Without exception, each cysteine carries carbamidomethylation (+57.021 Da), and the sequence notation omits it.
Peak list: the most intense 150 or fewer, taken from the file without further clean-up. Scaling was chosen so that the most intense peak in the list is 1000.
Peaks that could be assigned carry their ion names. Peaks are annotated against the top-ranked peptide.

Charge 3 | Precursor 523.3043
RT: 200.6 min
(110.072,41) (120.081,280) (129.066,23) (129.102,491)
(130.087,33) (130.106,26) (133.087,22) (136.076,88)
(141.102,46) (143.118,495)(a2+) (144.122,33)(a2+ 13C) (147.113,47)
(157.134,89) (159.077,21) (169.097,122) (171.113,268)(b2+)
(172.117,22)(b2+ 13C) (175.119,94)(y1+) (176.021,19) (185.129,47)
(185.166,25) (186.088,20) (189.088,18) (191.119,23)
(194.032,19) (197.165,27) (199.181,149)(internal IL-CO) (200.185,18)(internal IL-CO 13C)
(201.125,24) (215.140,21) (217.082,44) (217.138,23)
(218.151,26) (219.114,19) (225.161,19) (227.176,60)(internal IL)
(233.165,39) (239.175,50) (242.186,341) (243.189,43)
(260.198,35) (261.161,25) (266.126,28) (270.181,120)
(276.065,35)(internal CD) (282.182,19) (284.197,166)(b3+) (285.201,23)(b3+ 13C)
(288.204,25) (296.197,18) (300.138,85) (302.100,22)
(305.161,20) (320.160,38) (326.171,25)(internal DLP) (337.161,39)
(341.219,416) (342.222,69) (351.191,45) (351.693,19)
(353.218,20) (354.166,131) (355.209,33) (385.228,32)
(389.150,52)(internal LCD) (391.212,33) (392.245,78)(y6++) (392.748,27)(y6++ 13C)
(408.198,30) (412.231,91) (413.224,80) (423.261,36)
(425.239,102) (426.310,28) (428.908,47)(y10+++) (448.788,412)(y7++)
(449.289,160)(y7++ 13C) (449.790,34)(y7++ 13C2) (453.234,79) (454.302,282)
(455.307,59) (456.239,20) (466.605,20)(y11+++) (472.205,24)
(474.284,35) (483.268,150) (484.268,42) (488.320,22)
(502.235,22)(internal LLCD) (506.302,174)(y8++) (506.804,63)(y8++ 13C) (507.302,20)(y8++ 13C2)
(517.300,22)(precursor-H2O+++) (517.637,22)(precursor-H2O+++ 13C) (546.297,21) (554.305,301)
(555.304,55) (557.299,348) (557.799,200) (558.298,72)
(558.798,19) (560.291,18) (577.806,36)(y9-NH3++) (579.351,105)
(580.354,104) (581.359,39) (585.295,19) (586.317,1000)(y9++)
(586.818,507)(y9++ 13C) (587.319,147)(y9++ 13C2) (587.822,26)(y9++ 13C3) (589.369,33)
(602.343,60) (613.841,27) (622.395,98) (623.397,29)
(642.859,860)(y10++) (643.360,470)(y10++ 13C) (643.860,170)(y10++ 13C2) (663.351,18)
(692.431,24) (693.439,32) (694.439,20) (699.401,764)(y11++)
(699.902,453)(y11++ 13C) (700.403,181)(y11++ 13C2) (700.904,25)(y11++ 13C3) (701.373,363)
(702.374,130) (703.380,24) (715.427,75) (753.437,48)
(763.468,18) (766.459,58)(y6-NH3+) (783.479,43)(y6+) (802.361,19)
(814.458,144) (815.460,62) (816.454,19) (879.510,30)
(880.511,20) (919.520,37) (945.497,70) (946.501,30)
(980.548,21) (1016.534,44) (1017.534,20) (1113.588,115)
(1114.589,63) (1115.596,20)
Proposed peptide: GILLCDLPEILRR
Reliability: 0.99
Formula: C69H122N20O19S
Precursor error: -0.3 ppm
Bonds covered: 7 of 12
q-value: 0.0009
Neutral mass: 1566.891 Da
Order not fixed by the main ion series: G1-I2, P8-R12
Likely co-fragmented peptide: VAGDEITDAIGVYLK/3 at m/z 521.95, with y1+ 147.113, y2+ 260.198, y3+ 423.261, b5+ 472.205, y5+ 579.351, y6+ 692.431, y7+ 763.468

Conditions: Sample conditions: organism: Synechococcus; treatment: cyanophage infection. Proteolysis was carried out with trypsin. The instrument was Q Exactive, and the fragmentation method was HCD.